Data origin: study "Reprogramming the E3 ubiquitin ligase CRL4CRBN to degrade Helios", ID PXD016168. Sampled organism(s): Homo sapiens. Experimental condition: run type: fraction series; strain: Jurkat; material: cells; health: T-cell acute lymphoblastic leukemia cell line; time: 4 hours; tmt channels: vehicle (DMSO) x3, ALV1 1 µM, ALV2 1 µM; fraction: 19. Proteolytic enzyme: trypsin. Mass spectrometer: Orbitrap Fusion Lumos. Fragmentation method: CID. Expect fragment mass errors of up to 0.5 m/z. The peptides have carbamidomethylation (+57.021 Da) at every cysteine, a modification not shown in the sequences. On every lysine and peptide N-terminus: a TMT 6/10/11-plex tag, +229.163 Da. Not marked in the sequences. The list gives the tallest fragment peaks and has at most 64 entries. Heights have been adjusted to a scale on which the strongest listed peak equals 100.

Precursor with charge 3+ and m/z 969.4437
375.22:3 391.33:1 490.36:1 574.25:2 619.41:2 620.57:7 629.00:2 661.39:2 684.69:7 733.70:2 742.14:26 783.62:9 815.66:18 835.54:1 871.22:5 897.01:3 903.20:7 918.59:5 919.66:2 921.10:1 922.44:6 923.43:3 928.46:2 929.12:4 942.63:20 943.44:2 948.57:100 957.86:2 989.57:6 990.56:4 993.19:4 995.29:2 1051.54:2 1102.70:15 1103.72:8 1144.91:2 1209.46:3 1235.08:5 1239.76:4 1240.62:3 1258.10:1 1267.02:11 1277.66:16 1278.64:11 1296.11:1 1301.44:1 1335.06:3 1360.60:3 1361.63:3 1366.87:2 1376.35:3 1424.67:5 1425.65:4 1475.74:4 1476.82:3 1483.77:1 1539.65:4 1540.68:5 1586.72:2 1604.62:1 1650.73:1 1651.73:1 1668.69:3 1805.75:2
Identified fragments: 490.36: y4 | 619.41: y5 +E | 922.44: y8 +SSE | 1051.54: y9 +E | 1277.66: y11 +PE | 1424.67: y12 +M[+15.9949] | 1539.65: y13 +D | 903.20: y15(2+) +HQ | 995.29: y17(2+) +AL | 918.59: b7 | 989.57: b8 +A | 1102.70: b9 +L | 1239.76: b10 +H | 620.57: b10(2+) | 684.69: b11(2+) +Q | 742.14: b12(2+) +D | 815.66: b13(2+) +M[+15.9949] | 993.19: b16(2+) +PEE | 1366.87: b23(2+) | 1267.02: y22(2+) or b21(2+) | 923.43: y8 iso1 | 990.56: b8 iso1 | 1103.72: b9 iso1 | 1240.62: b10 iso1 | 1278.64: y11 iso1 | 1425.65: y12 iso1 | 1540.68: y13 iso1
Match: SGTVSQEALHQDM[+15.9949]PEESSEEDSLR, very strong
Mods: oxidation on M13; Chemical formula: C114[13C]4H189N32[15N]O50S; Calculated monoisotopic mass: 2905.3086 Da; Precursor mass error: +0.2 ppm; Share of listed intensity explained: 48%; Bonds covered: 12 of 23; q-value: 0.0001; Protein's organism: Homo sapiens; Order not shown by the fragments: S1-E7, P14-E15, S17-E19, D21-L23